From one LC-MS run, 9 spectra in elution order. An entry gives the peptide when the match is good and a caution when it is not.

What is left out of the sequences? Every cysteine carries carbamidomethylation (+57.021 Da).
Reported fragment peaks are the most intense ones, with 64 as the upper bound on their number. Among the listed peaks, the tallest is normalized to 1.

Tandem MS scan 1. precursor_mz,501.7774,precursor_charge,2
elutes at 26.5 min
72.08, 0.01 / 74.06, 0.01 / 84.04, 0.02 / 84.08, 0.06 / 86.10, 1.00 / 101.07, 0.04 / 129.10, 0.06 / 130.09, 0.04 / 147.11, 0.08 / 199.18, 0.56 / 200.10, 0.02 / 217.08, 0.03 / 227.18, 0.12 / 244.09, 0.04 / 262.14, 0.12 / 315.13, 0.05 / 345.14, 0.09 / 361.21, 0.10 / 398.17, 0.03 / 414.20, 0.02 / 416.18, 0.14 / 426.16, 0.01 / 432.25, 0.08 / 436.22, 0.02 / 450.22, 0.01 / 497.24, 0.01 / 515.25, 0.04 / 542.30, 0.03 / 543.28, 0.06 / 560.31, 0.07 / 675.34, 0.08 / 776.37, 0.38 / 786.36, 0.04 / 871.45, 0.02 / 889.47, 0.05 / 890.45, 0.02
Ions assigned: 147.11 (y1+ +K), 262.14 (y2+ +D), 361.21 (y3+ +V), 432.25 (y4+ +A), 560.31 (y5+ +Q), 675.34 (y6+ +D), 776.37 (y7+ +T), 889.47 (y8+ +L), 227.18 (b2+ +LL), 129.10 (y1-H2O+), 130.09 (y1-NH3+), 542.30 (y5-H2O+), 543.28 (y5-NH3+), 871.45 (y8-H2O+), 436.22 (y8-H2O++), 199.18 (a2+), 200.10 (internal QA), 217.08 (internal TD), 244.09 (internal DQ), 315.13 (internal DQA), 414.20 (internal DQAV), 416.18 (internal TDQA), 72.08 (Imm-V), 74.06 (Imm-T), 84.04 (Imm-Q-NH3), 84.08 (Imm-K-NH3), 86.10 (Imm-L/I), 101.07 (Imm-Q)
Putative IDs: {"LLTDQAVDK": "high"}
Molecular formula: C43H75N11O16; Calculated mass: 1001.5393 Da; Cleavages seen: 8 of 8; Residues the ladder does not order: none

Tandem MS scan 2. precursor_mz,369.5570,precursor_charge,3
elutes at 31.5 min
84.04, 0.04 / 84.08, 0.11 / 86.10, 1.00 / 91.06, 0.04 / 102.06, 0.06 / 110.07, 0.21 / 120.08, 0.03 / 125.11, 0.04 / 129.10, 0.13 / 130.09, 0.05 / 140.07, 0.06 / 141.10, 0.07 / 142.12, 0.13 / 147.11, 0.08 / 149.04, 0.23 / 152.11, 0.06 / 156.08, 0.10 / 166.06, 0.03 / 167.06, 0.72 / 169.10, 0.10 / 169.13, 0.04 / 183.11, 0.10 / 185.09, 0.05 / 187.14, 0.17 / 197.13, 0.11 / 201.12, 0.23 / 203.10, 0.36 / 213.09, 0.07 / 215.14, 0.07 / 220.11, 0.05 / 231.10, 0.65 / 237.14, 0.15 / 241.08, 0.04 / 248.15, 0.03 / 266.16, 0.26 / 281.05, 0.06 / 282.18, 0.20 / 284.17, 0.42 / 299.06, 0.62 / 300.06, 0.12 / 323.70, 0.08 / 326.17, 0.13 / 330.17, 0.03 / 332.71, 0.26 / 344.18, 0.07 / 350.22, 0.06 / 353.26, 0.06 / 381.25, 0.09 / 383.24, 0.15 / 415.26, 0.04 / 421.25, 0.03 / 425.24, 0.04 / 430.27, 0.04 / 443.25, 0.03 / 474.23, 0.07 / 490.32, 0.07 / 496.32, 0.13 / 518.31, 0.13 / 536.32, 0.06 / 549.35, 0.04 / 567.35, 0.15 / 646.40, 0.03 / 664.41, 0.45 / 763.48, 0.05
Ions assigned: 147.11 (y1+ +K), 284.17 (y2+ +H), 383.24 (y3+ +V), 496.32 (y4+ +L), 567.35 (y5+ +A), 664.41 (y6+ +P), 332.71 (y6++), 763.48 (y7+ +V), 215.14 (b2+ +LT), 344.18 (b3+ +E), 443.25 (b4+ +V), 129.10 (y1-H2O+), 130.09 (y1-NH3+), 266.16 (y2-H2O+), 197.13 (b2-H2O+), 326.17 (b3-H2O+), 425.24 (b4-H2O+), 187.14 (a2+), 415.26 (a4+), 282.18 (internal PAL), 330.17 (internal TEV), 350.22 (internal LVH), 381.25 (internal VPAL), 421.25 (internal ALVH), 84.04 (Imm-E-H2O), 84.08 (Imm-K-NH3), 86.10 (Imm-L/I), 102.06 (Imm-E), 110.07 (Imm-H)
Putative IDs: {"LTEVPALVHK": "high"}
Molecular formula: C51H87N13O14; Calculated mass: 1105.6495 Da; Cleavages seen: 8 of 9; Species: Mus musculus; Residues the ladder does not order: L1-T2

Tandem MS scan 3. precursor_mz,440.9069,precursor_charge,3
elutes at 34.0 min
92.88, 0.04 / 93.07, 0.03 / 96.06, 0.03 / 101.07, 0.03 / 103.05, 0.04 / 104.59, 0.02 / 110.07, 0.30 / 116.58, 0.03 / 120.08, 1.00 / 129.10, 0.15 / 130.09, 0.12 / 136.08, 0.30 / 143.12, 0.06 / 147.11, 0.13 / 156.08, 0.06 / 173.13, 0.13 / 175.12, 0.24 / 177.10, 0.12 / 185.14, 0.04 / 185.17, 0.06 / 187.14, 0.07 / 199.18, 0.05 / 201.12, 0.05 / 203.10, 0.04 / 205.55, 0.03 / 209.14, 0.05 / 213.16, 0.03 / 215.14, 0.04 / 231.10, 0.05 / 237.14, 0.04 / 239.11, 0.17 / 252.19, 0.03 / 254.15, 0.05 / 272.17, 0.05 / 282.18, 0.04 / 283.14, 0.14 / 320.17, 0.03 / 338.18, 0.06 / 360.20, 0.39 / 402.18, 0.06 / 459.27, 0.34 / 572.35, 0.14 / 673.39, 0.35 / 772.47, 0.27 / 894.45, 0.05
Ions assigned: 175.12 (y1+ +R), 360.20 (y3+ +GQ), 459.27 (y4+ +V), 572.35 (y5+ +I), 673.39 (y6+ +T), 772.47 (y7+ +V), 283.14 (a2+), 173.13 (internal VT-CO), 185.17 (internal IV-CO), 187.14 (internal TI-CO), 201.12 (internal VT), 209.14 (internal HV-CO), 213.16 (internal IV), 215.14 (internal TI), 237.14 (internal HV), 239.11 (internal TH), 320.17 (internal THV-H2O), 338.18 (internal THV), 402.18 (internal YTH), 101.07 (Imm-Q), 110.07 (Imm-H), 120.08 (Imm-F), 136.08 (Imm-Y)
Putative IDs: {"FYTHVTIVGQR": "high"}
Molecular formula: C61H93N17O16; Calculated mass: 1319.6986 Da; Cleavages seen: 6 of 10; Species: Mus musculus; Residues the ladder does not order: F1-H4, G9-Q10

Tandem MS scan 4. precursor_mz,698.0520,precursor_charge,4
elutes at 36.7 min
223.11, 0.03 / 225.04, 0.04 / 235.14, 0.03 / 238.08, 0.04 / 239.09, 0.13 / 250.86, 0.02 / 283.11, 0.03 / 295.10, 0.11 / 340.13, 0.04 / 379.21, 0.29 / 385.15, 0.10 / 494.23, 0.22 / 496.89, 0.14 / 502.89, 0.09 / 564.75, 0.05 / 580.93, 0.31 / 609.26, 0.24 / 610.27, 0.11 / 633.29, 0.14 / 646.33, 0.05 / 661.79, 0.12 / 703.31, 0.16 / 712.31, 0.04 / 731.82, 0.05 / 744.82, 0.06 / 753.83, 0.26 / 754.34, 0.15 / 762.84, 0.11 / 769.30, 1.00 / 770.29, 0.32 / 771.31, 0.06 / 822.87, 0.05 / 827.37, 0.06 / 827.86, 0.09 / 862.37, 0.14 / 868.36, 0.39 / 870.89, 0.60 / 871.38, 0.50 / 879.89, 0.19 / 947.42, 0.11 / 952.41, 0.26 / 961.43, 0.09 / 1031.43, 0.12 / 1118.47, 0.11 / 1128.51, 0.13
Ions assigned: 379.21 (y3+ +GFR), 494.23 (y4+ +D), 609.26 (y5+ +D), 769.30 (y6+ +C), 385.15 (y6++), 868.36 (y7+ +V), 1031.43 (y8+ +Y), 1118.47 (y9+ +S), 1128.51 (b10+), 564.75 (b10++), 633.29 (b11++ +H), 661.79 (b12++ +G), 712.31 (b13++ +T), 762.84 (b14++ +T), 879.89 (b16++ +FS), 961.43 (b17++ +Y), 703.31 (b13-H2O++), 753.83 (b14-H2O++), 754.34 (b14-NH3++), 827.37 (b15-H2O++), 827.86 (b15-NH3++), 870.89 (b16-H2O++), 871.38 (b16-NH3++), 952.41 (b17-H2O++)
Putative IDs: {"RDSIESSSHEHGTTFSYVCDDGFR": "high"}
Molecular formula: C116H169N35O44S; Calculated mass: 2788.1783 Da; Cleavages seen: 12 of 23; Species: Mus musculus; Residues the ladder does not order: R1-E10, G22-R24

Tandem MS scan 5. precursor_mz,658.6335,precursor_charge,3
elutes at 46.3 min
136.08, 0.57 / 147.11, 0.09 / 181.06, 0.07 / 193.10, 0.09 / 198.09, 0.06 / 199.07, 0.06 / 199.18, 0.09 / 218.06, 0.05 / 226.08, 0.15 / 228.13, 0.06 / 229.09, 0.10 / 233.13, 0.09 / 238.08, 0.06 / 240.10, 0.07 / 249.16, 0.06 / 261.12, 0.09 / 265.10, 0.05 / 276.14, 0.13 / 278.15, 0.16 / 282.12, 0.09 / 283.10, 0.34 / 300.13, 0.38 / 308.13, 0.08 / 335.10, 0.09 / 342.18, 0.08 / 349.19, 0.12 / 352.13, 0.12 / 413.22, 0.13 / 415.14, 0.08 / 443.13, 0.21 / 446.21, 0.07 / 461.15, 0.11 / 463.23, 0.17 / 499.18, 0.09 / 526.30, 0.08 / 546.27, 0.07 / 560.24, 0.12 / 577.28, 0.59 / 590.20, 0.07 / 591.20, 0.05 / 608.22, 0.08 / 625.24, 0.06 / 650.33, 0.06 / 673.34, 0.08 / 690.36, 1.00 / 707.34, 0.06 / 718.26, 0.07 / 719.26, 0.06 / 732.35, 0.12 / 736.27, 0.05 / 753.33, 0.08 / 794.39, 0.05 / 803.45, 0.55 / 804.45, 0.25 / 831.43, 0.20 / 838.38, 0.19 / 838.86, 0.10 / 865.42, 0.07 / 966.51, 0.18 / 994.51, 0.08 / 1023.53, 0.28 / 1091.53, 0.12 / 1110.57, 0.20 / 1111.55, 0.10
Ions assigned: 147.11 (y1+ +K), 278.15 (y2+ +M), 349.19 (y3+ +A), 463.23 (y4+ +N), 577.28 (y5+ +N), 690.36 (y6+ +L), 803.45 (y7+ +L), 966.51 (y8+ +Y), 1023.53 (y9+ +G), 1110.57 (y10+ +S), 461.15 (b4+), 608.22 (b5+ +F), 736.27 (b6+ +Q), 261.12 (y2-NH3+), 446.21 (y4-NH3+), 560.24 (y5-NH3+), 673.34 (y6-NH3+), 226.08 (b2-H2O+), 283.10 (b3-H2O+), 443.13 (b4-H2O+), 590.20 (b5-H2O+), 591.20 (b5-NH3+), 718.26 (b6-H2O+), 719.26 (b6-NH3+), 218.06 (internal GC), 228.13 (internal LN), 229.09 (internal NN), 276.14 (internal FQ), 300.13 (internal NNA), 413.22 (internal LNNA), 136.08 (Imm-Y)
Putative IDs: {"ENGCFQQSGYLLNNAMK": "high"}
Molecular formula: C83H128N24O28S2; Calculated mass: 1972.8771 Da; Cleavages seen: 13 of 16; Species: Mus musculus; Residues the ladder does not order: E1-C4

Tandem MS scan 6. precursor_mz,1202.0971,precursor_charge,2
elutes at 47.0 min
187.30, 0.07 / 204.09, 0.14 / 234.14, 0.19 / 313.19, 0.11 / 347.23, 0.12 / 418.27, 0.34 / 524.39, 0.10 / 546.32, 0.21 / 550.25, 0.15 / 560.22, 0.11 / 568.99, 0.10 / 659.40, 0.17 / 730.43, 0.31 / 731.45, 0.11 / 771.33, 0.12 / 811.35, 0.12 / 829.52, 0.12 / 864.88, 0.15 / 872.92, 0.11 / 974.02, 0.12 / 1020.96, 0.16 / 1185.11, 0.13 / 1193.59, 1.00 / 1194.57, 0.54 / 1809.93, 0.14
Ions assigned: 234.14 (y2+ +SK), 347.23 (y3+ +L), 418.27 (y4+ +A), 546.32 (y5+ +Q), 659.40 (y6+ +L), 730.43 (y7+ +A), 829.52 (y8+ +V), 1193.59 (p-NH3++), 313.19 (internal ALQ)
Putative IDs: {"QQNSHGGFSSTQDTVVALQALSK": "fairly high"}
Molecular formula: C101H163N31O37; Calculated mass: 2402.1826 Da; Cleavages seen: 7 of 22; Species: Mus musculus; Residues the ladder does not order: Q1-V15, S22-K23

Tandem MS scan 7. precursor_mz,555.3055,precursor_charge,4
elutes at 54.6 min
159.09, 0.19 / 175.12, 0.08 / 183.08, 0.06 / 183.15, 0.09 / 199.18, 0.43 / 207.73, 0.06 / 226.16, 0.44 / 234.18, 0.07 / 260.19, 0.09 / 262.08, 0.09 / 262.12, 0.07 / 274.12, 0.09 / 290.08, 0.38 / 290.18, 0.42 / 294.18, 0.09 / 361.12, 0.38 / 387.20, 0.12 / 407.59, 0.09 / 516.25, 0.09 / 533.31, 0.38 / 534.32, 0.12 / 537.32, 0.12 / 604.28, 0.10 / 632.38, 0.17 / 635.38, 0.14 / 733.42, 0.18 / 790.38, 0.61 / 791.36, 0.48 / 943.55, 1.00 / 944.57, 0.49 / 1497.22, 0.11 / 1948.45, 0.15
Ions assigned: 260.19 (y2+ +LK), 533.31 (y4+ +SW), 632.38 (y5+ +V), 733.42 (y6+ +T), 943.55 (y8+ +PI), 635.38 (y11++ +TPK), 387.20 (b3+ +LIC), 516.25 (b4+ +E), 199.18 (a2+), 361.12 (internal CEA), 159.09 (Imm-W)
Putative IDs: {"LICEATNFTPKPITVSWLK": "fairly high"}
Molecular formula: C103H164N24O28S; Calculated mass: 2217.1868 Da; Cleavages seen: 8 of 18; Species: Mus musculus; Residues the ladder does not order: L1-C3, A5-F8, T9-K11, P12-I13, S16-W17, L18-K19

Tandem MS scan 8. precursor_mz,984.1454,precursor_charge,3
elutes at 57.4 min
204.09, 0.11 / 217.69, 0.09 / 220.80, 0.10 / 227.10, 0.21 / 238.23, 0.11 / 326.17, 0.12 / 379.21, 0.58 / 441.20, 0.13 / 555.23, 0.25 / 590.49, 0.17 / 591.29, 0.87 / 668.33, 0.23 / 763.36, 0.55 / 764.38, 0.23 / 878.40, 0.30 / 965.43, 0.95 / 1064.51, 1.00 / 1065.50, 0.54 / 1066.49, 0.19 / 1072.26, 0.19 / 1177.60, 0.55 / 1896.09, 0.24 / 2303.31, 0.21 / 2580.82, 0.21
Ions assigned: 379.21 (y3+ +GFR), 591.29 (y5+ +PD), 763.36 (y7+ +AT), 878.40 (y8+ +D), 965.43 (y9+ +S), 1064.51 (y10+ +V), 1177.60 (y11+ +L), 227.10 (internal EP), 326.17 (internal PEV), 441.20 (internal PEVD)
Putative IDs: {"TISTTATTEAEPEVDNLLVSDATPDGFR": "fairly high"}
Molecular formula: C125H200N32O50; Calculated mass: 2949.4091 Da; Cleavages seen: 7 of 27; Species: Mus musculus; Residues the ladder does not order: T1-L17, A22-T23, P24-D25, G26-R28

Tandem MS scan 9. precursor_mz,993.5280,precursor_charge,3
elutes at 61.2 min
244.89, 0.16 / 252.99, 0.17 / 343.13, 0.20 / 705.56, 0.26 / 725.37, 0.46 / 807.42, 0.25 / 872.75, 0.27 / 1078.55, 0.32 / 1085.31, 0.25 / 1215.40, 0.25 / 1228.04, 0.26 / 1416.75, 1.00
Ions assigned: 807.42 (y7+), 1078.55 (y10+ +SAL), 1416.75 (y14+), 725.37 (b15++)
Putative IDs: {"KIADALASAAGHLDDLPGALSALSDLHAHK": "low"}

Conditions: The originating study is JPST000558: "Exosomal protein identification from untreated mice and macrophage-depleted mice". The origin of the sample is Mus musculus. The study asks which proteins on plasma-derived exosomes may relate to exosome clearance, which is delayed in mice lacking macrophages. Exosomes from the plasma of macrophage-depleted mice and of untreated control mice were compared by proteomics, with three samples per group. Recorded for this sample: material: plasma-derived exosomes; treatment: macrophage depletion. The proteins were cleaved with trypsin. The peptides were measured on Q Exactive.